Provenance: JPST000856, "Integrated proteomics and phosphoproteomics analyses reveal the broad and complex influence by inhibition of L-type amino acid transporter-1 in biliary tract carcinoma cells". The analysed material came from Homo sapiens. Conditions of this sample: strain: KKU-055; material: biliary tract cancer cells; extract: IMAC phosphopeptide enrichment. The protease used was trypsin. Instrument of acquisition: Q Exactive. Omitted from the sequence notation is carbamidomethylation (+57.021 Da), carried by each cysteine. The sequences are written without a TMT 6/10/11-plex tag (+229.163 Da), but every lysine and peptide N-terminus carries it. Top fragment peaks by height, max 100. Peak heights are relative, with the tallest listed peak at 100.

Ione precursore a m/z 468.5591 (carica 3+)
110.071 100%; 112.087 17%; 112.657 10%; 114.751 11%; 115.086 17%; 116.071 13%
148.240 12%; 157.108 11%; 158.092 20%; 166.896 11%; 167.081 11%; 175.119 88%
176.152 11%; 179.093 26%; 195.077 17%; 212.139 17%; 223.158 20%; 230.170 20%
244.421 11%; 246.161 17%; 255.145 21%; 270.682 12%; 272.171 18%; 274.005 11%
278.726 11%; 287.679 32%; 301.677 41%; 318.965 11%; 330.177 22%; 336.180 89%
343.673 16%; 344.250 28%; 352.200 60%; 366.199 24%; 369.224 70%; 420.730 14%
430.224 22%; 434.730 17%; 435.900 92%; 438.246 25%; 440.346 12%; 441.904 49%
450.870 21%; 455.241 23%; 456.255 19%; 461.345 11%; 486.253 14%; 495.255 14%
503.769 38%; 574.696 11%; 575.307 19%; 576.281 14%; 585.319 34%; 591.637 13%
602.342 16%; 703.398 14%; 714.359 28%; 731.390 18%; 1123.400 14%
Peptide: RSEEHS[Phospho]PPR
Certainty: 0.99
Theoretical neutral mass: 1402.6557 Da
Precursor mass error: -0.2 ppm
Bond coverage: 6 of 8
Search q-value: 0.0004
From protein: RNA-binding protein 12B (RBM12B, Q8IXT5)
Position in protein: 249-257
Protein's organism: Homo sapiens
Observed mass: 1402.655 Da
Residues the ladder does not order: R1-E3
Explained peaks: y1 175.119, y2 272.171, y3 369.224, b3 602.342, b3²⁺ 301.677, b4 731.390, b4²⁺ 366.199, b5²⁺ 434.730, y1-H2O 157.108, y1-NH3 158.092, y2-NH3 255.145, y3-NH3 352.200, y4-H3PO4 438.246, y5-H3PO4 575.307, b3-NH3 585.319, b4-NH3 714.359, a4 703.398, precursor-H3PO4³⁺ 435.900, Imm-H 110.071, Imm-R-NH3 112.087, intact tag 230.170